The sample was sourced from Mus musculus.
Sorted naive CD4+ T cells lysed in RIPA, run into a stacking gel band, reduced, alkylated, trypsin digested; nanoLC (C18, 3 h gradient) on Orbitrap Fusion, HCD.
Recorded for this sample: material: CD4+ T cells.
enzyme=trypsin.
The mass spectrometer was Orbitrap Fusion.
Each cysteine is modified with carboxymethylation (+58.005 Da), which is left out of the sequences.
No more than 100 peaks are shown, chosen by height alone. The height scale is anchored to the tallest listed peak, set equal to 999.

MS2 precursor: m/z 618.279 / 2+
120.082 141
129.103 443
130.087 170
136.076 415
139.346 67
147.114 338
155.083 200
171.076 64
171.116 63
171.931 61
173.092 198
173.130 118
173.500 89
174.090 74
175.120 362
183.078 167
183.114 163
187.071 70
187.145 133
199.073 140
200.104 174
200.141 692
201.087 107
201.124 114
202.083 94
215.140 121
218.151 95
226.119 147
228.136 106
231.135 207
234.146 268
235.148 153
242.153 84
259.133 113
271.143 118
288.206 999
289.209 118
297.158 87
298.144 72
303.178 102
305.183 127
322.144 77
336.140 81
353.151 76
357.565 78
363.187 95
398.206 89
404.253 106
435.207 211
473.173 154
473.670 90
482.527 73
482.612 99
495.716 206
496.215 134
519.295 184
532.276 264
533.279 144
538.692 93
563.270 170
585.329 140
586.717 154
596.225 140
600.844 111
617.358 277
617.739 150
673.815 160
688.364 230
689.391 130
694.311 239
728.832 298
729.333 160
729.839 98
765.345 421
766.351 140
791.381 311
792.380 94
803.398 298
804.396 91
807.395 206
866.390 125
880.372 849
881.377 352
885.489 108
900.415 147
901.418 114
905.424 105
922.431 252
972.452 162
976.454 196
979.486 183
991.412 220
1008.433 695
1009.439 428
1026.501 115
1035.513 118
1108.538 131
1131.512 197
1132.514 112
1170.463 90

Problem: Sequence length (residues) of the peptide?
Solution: Number of residues: 10.

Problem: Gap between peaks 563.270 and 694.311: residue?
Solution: Between the peaks lies a gap of 131.041, matching methionine (M), for which the residue mass is 131.040.

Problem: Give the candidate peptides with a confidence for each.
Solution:
  NLQDAMQVCR, probability 99%

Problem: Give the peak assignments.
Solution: 880.372: y7, 1008.433: y8, 200.141: a2, 1009.439: y8 13C, 765.345: y6, 175.120: y1, 881.377: y7 13C, 694.311: y5, 991.412: y8-17, 435.207: y3, 495.716: y8-18(2+), 563.270: y4, 766.351: y6 13C, 496.215: y8-18(2+) 13C, 228.136: b2, 336.140: y2
Another precursor seems to contribute: NSLDCEIVSAK (2+), giving 147.114: y1, 202.083: b2, 218.151: y2, 305.183: y3, 404.253: y4, 807.395: y7, 922.431: y8, 1035.513: y9